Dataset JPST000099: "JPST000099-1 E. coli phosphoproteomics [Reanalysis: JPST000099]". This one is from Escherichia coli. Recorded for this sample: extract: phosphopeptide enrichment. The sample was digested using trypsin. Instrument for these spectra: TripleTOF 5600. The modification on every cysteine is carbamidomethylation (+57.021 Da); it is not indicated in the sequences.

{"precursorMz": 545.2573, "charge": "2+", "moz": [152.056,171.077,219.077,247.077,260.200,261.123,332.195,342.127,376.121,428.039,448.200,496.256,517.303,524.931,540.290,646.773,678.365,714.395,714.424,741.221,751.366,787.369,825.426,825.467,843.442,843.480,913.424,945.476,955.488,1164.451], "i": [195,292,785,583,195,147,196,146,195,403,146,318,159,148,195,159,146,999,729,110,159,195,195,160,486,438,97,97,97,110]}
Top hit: DMEPEDLLK
Confidence: 0.90
Modifications: none
Chemical formula: C46H76N10O18S
Monoisotopic mass: 1088.5060 Da
Mass error: -5.4 ppm
Bonds covered: 3 of 8
Protein: Nitrate/nitrite response regulator protein NarL (narL, P0AF30)
Residues: 110-118
Taxon: Escherichia coli
Order not fixed by the main ion series: D1-M2, P4-L7, L8-K9
Assigned peaks: b2+ = 247.077, y2+ = 260.200, b3+ = 376.121